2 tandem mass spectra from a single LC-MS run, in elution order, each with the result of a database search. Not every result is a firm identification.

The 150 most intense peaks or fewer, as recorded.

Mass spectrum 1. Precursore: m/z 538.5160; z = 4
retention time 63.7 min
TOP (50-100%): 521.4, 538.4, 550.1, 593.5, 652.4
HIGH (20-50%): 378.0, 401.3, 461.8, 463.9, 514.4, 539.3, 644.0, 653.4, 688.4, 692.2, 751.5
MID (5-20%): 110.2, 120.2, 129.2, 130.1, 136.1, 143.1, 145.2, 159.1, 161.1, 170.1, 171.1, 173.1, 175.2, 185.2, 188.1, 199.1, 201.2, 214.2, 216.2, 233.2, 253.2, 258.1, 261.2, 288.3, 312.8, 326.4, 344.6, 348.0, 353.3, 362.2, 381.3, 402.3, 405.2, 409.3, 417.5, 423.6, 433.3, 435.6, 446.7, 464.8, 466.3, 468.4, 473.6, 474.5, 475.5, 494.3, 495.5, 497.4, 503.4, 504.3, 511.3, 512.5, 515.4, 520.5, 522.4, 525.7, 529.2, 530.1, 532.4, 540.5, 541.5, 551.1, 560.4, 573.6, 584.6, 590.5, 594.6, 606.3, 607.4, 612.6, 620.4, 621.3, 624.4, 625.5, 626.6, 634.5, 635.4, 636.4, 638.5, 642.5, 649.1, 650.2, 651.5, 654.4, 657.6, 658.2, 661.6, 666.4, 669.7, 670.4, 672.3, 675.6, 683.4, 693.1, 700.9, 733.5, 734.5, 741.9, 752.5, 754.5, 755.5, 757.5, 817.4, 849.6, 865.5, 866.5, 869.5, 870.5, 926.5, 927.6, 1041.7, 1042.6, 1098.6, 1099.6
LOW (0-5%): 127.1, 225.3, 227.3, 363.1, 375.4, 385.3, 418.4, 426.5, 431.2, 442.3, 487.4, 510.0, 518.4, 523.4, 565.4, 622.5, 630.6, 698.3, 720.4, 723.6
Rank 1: WGHSAIVNTSGN[+0.9840]GDCHIILR
Certainty: fairly high
Runners-up: n/a
Precursor neutral mass: 2150.035 Da
Assigned peaks:
- y1, 175.2
- y2, 288.3
- y3, 401.3
- y4, 514.4
- y5, 651.5
- y6, 754.5
- y6²⁺, 378.0
- y7, 869.5
- y8, 926.5
- y8²⁺, 463.9
- y9, 1041.7
- y9²⁺, 521.4
- y10, 1098.6
- y10²⁺, 550.1
- y11²⁺, 593.5
- y12²⁺, 644.0
- y13²⁺, 700.9
- b3, 381.3
- b6, 652.4
- b7, 751.5
- b8, 865.5
- b7-H2O, 733.5
- a2, 216.2
- a6, 624.4
- y5-NH3 or b6-H2O, 634.5
- Imm-H, 110.2
- Imm-W, 159.1
- y3 isotope, 402.3
- y4 isotope, 515.4
- b6 isotope, 653.4
- b7-H2O isotope, 734.5
- b7 isotope, 752.5
- y6 isotope, 755.5
- b8 isotope, 866.5
- y7 isotope, 870.5
- y8 isotope, 927.6
- y10 isotope, 1099.6

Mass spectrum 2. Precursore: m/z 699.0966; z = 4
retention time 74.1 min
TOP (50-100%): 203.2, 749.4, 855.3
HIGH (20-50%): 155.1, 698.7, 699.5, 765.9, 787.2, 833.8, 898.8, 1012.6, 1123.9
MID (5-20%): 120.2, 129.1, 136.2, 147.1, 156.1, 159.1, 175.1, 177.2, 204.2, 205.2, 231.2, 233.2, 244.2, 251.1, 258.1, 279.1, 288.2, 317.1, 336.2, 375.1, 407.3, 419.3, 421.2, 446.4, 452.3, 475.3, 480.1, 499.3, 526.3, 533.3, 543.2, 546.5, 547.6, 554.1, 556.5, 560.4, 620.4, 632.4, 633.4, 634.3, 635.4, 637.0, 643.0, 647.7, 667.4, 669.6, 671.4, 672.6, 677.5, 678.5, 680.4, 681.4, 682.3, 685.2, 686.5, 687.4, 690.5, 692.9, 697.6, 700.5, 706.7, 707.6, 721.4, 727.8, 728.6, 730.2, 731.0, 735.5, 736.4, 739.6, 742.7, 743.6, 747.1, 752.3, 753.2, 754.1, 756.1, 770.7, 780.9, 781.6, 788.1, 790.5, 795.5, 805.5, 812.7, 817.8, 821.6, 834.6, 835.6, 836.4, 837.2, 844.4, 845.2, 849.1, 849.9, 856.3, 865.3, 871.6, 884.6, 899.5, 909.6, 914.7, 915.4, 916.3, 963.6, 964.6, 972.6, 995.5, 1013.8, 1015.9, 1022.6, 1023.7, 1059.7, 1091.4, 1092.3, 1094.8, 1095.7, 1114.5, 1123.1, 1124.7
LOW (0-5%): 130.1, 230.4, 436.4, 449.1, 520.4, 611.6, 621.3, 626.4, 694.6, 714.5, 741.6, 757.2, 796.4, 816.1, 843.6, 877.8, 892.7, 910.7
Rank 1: VMGFIGGTSDRPAPISDKEVDAIM[Oxidation]NR isolated at M+1
Certainty: low
Runners-up: VMGFIGGTSDR[Deamidated]PAPISDKEVDAIM[Oxidation]NR [very low]
The extra dalton could be deamidation or an isotope peak.
Precursor neutral mass: 2792.357 Da (M+1 peak)
Assigned peaks for the leading candidate:
- y1, 175.1
- y5, 620.4
- y6, 735.5
- y8, 963.6
- y9, 1091.4
- y9²⁺, 546.5
- y13²⁺, 752.3
- y16²⁺, 914.7
- y18³⁺, 677.5
- y20²⁺, 1094.8
- y20³⁺, 730.2
- y21³⁺, 749.4
- y22³⁺, 787.2
- y25³⁺, 898.8
- b2, 231.2
- b3, 288.2
- a2, 203.2
- a7, 634.3
- Imm-F, 120.2
- y5 isotope, 621.3
- y8 isotope, 964.6
- y9 isotope, 1092.3

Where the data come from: Proteins were subjected to digestion with trypsin. Spectra from Orbitrap Fusion, fragmentation method HCD. Fragment m/z values are accurate only to about 0.5.